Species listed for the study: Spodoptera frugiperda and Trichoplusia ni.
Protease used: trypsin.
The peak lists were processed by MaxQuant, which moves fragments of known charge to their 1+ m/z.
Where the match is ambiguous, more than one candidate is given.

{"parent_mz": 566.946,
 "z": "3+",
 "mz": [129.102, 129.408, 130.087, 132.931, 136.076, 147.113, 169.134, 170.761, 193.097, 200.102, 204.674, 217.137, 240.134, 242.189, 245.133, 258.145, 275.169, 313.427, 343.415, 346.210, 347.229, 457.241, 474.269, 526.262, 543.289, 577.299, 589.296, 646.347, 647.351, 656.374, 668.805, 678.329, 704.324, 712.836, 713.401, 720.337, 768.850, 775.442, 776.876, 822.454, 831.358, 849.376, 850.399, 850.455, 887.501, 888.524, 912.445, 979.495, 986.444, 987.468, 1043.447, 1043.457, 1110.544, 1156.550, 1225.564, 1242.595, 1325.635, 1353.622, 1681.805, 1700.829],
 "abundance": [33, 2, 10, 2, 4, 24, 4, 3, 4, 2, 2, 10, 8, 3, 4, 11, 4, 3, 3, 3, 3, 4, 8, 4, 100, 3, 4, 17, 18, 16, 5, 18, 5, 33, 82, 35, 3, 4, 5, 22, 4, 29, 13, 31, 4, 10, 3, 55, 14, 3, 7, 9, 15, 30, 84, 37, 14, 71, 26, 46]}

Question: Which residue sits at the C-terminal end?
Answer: The residue is lysine (K).

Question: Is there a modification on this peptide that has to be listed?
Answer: No, nothing to report.

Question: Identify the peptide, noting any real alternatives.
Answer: RLSADIGHEMDQAQK 99%

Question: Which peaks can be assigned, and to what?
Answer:
  129.10 y1-H2O
  130.09 y1-NH3
  147.11 y1
  200.10 int QA
  258.15 y2-NH3
  275.17 y2
  346.21 y3
  457.24 y4-NH3
  474.27 y4
  526.26 b5-NH3
  543.29 b5
  589.30 y5
  656.37 b6
  668.81 b12-NH3++
  704.32 b13-NH3++
  712.84 b13++
  713.40 b7
  720.34 y6
  831.36 y7-H2O
  849.38 y7
  850.46 b8
  979.50 b9
  986.44 y8
  1043.46 y9
  1110.54 b10
  1156.55 y10
  1225.56 b11
  1325.64 a12
  1353.62 b12

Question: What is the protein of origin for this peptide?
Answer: Transmembrane GTPase Marf (LOC113504448, A0A7E5WP95, Trichoplusia ni), residues 486 to 500.

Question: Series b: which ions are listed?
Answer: b5, b6, b7, b8, b9, b10, b11, b12 and b13.

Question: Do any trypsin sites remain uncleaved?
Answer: No cut occurred after R1, so the count is 1.

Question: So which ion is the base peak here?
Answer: m/z 543.289 is assigned as b5, that is, the first 5 residues (RLSAD), charge 1+.